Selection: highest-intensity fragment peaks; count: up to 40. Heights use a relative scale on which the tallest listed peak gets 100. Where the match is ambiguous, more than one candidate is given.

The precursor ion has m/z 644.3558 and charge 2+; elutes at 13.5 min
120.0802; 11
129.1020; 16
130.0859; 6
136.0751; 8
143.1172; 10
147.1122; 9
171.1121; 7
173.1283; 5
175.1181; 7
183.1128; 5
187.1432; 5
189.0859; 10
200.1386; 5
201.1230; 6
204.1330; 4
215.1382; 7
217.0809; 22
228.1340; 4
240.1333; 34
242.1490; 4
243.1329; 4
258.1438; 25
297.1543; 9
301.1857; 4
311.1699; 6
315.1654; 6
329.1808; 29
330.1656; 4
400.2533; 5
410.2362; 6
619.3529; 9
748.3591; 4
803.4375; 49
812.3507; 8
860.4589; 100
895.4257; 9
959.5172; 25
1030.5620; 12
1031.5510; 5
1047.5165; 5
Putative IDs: {"GSIAVGPSPFVTR": "very strong, 99%"}
Modified residues: none | Molecular formula: C58H94N16O17 | Precursor mass error: -1.0 ppm | Intensity explained: 65% | Backbone bonds with an ion: 6 of 12 | From protein: Actin-binding protein F (abpF, Q54ET6) | Position in protein: 1674-1686 | Species: Dictyostelium discoideum | Neutral mass: 1286.697 Da | Stretches of unproven order: G1-I3, P7-S8, P9-T12
Peaks accounted for: Imm-F 120.0802; internal AV-28 143.1172; internal AV 171.1121; internal SI-28 173.1283; y1 175.1181; internal SI-18 183.1128; internal SI 201.1230; internal AVG 228.1340; b3-18 240.1333; b3 258.1438; a4 301.1857; b4-18 311.1699; b4 329.1808; b5-18 410.2362; y5 619.3529; y7 803.4375; y8 860.4589; y10 1030.5620

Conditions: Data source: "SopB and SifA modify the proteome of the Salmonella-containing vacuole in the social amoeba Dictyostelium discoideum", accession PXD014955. Species listed for the study: Dictyostelium discoideum and Salmonella enterica subsp. enterica serovar Typhimurium str. 14028S. Sample details: fraction: gel slice 3. Proteins were subjected to digestion with trypsin. Acquisition details: instrument Q Exactive, fragmentation HCD.